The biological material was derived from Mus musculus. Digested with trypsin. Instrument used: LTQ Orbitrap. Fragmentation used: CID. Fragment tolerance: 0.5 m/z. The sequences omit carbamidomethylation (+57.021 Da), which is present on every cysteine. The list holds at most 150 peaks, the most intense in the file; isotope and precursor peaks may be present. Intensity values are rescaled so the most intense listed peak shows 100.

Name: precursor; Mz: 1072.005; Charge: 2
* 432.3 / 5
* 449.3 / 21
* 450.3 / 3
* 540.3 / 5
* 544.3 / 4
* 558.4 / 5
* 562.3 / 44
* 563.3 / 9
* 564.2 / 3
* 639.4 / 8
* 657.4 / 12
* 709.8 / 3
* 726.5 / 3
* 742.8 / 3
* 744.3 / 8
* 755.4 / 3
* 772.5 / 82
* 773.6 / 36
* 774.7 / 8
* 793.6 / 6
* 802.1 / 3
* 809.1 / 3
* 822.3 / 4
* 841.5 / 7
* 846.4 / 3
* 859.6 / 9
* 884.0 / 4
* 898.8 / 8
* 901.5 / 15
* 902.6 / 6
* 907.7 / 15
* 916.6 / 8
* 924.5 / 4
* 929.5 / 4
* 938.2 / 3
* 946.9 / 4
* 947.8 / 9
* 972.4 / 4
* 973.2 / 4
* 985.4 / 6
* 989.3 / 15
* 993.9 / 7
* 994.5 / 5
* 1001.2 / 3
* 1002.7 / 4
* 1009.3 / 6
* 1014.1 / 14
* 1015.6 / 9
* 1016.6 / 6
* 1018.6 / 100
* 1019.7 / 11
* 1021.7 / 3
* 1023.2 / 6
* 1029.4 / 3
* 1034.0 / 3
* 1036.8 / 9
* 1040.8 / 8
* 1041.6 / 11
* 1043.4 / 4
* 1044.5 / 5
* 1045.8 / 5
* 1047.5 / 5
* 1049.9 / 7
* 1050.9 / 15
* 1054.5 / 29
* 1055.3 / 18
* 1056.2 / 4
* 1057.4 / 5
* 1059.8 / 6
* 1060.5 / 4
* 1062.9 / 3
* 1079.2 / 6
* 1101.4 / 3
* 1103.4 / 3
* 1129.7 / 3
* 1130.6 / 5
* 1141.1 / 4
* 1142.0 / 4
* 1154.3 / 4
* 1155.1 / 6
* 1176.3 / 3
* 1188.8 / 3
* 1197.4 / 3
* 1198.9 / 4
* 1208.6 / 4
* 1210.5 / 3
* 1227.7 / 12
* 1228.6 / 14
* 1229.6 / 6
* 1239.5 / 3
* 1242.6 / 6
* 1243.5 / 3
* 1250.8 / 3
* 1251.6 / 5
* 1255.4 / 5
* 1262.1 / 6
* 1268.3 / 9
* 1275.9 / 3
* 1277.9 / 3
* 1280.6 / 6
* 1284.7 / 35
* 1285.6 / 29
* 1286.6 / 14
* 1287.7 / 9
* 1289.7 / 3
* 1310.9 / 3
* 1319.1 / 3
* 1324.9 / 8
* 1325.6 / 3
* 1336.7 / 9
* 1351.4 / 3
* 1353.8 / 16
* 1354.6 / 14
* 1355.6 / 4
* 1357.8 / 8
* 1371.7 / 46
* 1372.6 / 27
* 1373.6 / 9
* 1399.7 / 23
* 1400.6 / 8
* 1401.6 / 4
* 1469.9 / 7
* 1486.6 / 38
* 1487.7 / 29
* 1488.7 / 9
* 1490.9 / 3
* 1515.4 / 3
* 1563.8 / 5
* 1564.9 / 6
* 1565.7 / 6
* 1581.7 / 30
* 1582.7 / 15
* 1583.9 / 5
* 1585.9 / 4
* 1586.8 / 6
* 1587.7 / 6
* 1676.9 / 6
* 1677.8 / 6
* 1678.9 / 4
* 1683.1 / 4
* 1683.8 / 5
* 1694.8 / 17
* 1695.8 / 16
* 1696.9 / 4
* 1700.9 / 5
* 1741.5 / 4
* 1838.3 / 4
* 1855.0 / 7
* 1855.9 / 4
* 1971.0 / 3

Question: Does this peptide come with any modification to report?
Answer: No modifications to list.

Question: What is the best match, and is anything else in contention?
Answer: SIELDVSDGPDNEPILCNR
Assignment confidence: very high, 99%

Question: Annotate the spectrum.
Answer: 449.3 [y3]; 450.3 [y3 isotope]; 540.3 [b5-H2O]; 544.3 [y4-H2O]; 558.4 [b5]; 562.3 [y4]; 563.3 [y4 isotope]; 639.4 [b6-H2O]; 657.4 [b6]; 726.5 [b7-H2O]; 755.4 [y6-NH3]; 772.5 [y6]; 773.6 [y6 isotope]; 841.5 [b8-H2O]; 859.6 [b8]; 901.5 [y7]; 902.6 [y7 isotope]; 907.7 [y16++]; 916.6 [b9]; 1015.6 [y8]; 1016.6 [y8 isotope]; 1130.6 [y9]; 1227.7 [y10]; 1242.6 [b12]; 1243.5 [b12 isotope]; 1284.7 [y11]; 1285.6 [y11 isotope]; 1371.7 [b13]; 1372.6 [b13 isotope]; 1399.7 [y12]; 1400.6 [y12 isotope]; 1486.6 [y13]; 1487.7 [y13 isotope]; 1563.8 [b15-H2O]; 1581.7 [b15]; 1582.7 [b15 isotope]; 1676.9 [b16-H2O]; 1683.8 [y15-NH3]; 1694.8 [b16]; 1695.8 [b16 isotope]; 1855.0 [b17]; 1855.9 [b17 isotope]

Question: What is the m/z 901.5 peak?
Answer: The ion y7 accounts for m/z 901.5: the last 7 residues (EPILCNR), charge 1+.